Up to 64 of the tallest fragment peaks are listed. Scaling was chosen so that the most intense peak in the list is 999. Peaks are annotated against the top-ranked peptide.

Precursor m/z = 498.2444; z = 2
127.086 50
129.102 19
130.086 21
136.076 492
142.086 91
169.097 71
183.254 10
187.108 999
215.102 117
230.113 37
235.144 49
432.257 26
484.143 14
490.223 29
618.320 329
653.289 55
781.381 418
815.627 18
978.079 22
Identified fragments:
187.108	a2
136.076	imm Y
781.381	y6
618.320	y5
215.102	b2
432.257	y3
130.086	y1-NH3
129.102	y1-H2O
Best hit: DVYGEREK
Match confidence: fairly high, 90%
Modifications: none | Elemental formula: C42H66N12O16 | Theoretical neutral mass: 994.4720 Da | Mass error: +2.3 ppm | Bonds covered: 3 of 7 | Residues whose order the peaks leave open: D1-V2, G4-E5, R6-K8

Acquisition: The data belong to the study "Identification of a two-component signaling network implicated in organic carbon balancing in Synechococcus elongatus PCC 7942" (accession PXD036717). Sampled organism(s): Synechococcus elongatus PCC 7942 = FACHB-805. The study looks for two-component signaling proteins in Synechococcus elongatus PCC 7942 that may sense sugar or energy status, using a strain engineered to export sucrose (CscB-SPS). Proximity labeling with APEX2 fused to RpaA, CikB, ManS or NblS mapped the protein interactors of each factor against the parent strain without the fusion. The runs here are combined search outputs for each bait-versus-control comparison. Sample conditions: strain: PCC 7942; material: cells; genotype: sucrose export strain (CscB-SPS); extract: streptavidin-enriched biotinylated proteins; comparison: ManS-APEX2 bait versus parent strain without fusion. The proteins were cleaved with trypsin. Analysis was carried out on Q Exactive. Fragment m/z values are singly charged equivalents where a charge could be assigned, and as recorded otherwise.